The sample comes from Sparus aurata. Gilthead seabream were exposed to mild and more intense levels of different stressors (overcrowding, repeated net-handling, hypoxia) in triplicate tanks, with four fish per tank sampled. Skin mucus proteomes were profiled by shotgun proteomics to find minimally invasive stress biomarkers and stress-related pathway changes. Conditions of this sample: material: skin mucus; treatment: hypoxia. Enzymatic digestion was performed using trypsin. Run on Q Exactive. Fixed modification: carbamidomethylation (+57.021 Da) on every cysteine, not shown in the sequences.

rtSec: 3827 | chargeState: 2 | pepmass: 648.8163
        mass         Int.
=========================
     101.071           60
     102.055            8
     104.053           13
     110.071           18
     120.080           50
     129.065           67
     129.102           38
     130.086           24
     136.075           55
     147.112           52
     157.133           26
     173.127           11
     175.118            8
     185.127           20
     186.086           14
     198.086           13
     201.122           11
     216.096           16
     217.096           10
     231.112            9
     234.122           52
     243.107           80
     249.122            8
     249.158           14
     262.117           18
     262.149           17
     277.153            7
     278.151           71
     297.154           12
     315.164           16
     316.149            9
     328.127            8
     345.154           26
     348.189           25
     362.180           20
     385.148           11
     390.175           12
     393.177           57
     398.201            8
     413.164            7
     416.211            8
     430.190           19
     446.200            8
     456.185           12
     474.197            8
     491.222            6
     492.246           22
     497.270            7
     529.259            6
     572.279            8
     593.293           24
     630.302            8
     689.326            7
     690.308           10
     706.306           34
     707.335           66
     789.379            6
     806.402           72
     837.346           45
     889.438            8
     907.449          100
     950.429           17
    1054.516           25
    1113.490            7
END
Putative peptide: GANFTVNTVDMK
Confidence: 99%
Elemental formula: C55H89N15O19S
Intensity explained: 75%
Precursor neutral mass: 1295.618 Da
Stretches of unproven order: G1-A2
Annotated peaks:
a2 101.071
Imm-M 104.053
Imm-F 120.080
b2 129.065
y1-H2O 129.102
y1-NH3 130.086
y1 147.112
internal TV-CO 173.127
internal AN 186.086
internal NT-H2O 198.086
internal TV 201.122
internal NT 216.096
internal FT-H2O 231.112
internal NF-CO 234.122
b3 243.107
internal FT 249.122
internal NF 262.117
y2 278.151
internal TVN-H2O 297.154
internal TVN 315.164
internal TVD 316.149
internal FTV 348.189
a4 362.180
b4 390.175
y3 393.177
internal TVNT 416.211
internal NTVD 430.190
b5-NH3 474.197
b5 491.222
y4 492.246
b6-H2O 572.279
y5 593.293
y6-H2O 689.326
y6-NH3 690.308
y6 707.335
y7-NH3 789.379
y7 806.402
y8-H2O 889.438
y8 907.449
y9 1054.516